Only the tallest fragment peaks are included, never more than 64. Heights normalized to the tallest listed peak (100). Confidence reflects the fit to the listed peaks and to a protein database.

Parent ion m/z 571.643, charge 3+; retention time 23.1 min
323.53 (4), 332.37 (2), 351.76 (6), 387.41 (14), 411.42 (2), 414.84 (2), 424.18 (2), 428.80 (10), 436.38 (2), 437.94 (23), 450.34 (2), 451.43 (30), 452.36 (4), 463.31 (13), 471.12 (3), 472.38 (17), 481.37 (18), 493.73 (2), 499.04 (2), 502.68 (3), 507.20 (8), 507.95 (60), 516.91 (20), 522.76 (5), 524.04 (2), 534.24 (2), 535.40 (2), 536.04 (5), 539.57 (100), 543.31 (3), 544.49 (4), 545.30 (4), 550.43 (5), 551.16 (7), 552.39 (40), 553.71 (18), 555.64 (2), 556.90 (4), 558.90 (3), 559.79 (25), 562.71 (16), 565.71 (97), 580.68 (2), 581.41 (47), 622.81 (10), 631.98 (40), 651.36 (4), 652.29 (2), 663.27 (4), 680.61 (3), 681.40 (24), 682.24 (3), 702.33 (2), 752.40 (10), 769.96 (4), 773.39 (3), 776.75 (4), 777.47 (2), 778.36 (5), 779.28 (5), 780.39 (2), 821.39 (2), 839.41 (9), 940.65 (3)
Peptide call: [TMTpro]-MHEATSAETK[TMTpro] (0.99)
Modifications: a TMTpro tag on the N-terminus and a TMTpro tag on K10 | Intensity explained: 62% | Bonds covered: 7 of 9 | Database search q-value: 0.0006 | Organism: Homo sapiens | Precursor neutral mass: 1711.907 Da | Residues the ladder does not order: M1-E3
Assigned peaks:
451.43	y1
552.39	y2
681.40	y3
752.40	y4
839.41	y5
940.65	y6
702.33	b3
773.39	b4
387.41	b4(2+)
437.94	b5(2+)
481.37	b6(2+)
516.91	b7(2+)
581.41	b8(2+)
631.98	b9(2+)
428.80	b5-H2O(2+)
472.38	b6-H2O(2+)
507.95	b7-H2O(2+)
622.81	b9-H2O(2+)
565.71	prec-H2O(3+)
452.36	y1+i
682.24	y3+i

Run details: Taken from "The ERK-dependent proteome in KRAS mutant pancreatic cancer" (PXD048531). The sample analysed here came from Homo sapiens. Recorded for this sample: material: cultured cells; health: pancreatic ductal adenocarcinoma (KRAS mutant); extract: total peptides (global proteome); multiplexed conditions: SCH772984 1 uM vs vehicle (DMSO), 1 h and 24 h; fraction: 15. The digesting enzyme was trypsin. Acquisition: CID on Orbitrap Fusion Lumos. Fragment tolerance: 0.5 m/z.